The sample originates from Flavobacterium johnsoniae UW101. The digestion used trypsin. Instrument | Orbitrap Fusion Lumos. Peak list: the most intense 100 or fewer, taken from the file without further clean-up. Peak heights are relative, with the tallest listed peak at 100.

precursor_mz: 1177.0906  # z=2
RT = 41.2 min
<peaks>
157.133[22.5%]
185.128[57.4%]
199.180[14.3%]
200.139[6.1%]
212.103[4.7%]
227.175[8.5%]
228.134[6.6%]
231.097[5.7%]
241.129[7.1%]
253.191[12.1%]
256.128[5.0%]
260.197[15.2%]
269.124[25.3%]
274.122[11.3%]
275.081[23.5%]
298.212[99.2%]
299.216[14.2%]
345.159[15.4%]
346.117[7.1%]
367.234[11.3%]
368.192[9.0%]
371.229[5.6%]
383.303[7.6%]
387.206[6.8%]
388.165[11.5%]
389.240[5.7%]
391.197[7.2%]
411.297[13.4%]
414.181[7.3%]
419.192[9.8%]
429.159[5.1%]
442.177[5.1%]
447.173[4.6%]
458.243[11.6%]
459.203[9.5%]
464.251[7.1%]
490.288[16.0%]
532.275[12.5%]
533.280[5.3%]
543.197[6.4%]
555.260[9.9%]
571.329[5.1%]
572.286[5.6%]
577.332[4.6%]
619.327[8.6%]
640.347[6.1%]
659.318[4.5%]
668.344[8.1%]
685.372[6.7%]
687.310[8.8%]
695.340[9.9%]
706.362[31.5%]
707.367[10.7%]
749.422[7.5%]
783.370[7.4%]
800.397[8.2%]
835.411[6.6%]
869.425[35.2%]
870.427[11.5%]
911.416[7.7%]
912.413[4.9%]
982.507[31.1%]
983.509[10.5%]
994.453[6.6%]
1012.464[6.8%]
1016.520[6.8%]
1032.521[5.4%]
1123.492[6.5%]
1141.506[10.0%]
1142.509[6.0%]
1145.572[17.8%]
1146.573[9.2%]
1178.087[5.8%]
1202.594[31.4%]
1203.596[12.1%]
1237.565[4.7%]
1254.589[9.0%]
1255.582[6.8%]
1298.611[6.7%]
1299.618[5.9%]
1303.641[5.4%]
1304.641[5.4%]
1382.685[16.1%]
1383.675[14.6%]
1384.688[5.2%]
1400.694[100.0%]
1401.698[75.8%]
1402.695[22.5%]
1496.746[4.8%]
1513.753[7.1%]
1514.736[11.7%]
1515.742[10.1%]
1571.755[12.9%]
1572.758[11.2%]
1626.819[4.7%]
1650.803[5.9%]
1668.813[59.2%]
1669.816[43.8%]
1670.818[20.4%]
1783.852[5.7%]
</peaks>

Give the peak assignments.
260.197 [y2] | 389.240 [y3] | 490.288 [y4] | 619.327 [y5] | 706.362 [y6] | 869.425 [y7] | 982.507 [y8] | 1145.572 [y9] | 1202.594 [y10] | 1303.641 [y11] | 1400.694 [y12] | 1514.736 [y13] | 1571.755 [y14] | 1668.813 [y15] | 185.128 [b2] | 298.212 [b3] | 411.297 [b4] | 571.329 [b5] | 685.372 [b6] | 371.229 [y3-18] | 1382.685 [y12-18] | 1650.803 [y15-18] | 668.344 [b6-17] | 1032.521 [b10-18] | 157.133 [a2] | 383.303 [a4] | 199.180 [internal IL-28] | 212.103 [internal NP] | 227.175 [internal IL] | 231.097 [internal ET] | 256.128 [internal PTG] | 269.124 [internal NPG] | 274.122 [internal IC[+57.0215]] | 275.081 [internal C[+57.0215]N] | 387.206 [internal LIC[+57.0215]] | 388.165 [internal IC[+57.0215]N] | 419.192 [internal PTGY] | 447.173 [internal SETE] | 532.275 [internal PTGYL] | 695.340 [internal PTGYLY] | 299.216 [b3+i] | 533.280 [internal PTGYL+i] | 707.367 [y6+i] | 870.427 [y7+i] | 983.509 [y8+i] | 1146.573 [y9+i] | 1203.596 [y10+i] | 1304.641 [y11+i] | 1401.698 [y12+i] | 1402.695 [y12+2i] | 1515.742 [y13+i] | 1572.758 [y14+i] | 1669.816 [y15+i] | 1670.818 [y15+2i]

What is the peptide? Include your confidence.
AILIC[+57.0215]NPGNPTGYLYSETEIK (prob. 0.99)

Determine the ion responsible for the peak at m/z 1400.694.
At m/z 1400.694 the ion is y12, which denotes the last 12 residues (PTGYLYSETEIK), charge 1+.

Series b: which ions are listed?
b2, b3, b4, b5 and b6.